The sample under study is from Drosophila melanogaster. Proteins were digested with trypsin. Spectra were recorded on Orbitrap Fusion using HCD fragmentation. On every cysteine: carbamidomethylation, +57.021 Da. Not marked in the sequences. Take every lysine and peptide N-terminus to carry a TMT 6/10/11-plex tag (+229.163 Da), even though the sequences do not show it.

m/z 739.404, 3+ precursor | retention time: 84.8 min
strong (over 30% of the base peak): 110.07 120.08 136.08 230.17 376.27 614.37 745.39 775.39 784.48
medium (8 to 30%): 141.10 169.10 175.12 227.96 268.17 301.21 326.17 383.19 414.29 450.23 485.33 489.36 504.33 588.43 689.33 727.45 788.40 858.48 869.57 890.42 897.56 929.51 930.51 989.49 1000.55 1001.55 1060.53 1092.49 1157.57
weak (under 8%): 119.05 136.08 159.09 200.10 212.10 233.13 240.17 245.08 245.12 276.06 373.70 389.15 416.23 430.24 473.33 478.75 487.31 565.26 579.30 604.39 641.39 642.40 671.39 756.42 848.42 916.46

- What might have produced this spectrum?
  ADTLDLAALFAEDHQK
Estimated confidence: near certain, 99%

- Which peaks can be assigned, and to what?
  376.27: y1+
504.33: y2+
641.39: y3+
756.42: y4+
478.75: y6++
301.21: b1+
416.23: b2+
745.39: b5+
858.48: b6+
929.51: b7+
1000.55: b8+
487.31: y2-NH3+
110.07: imm(H)
120.08: imm(F)
230.17: cleaved tag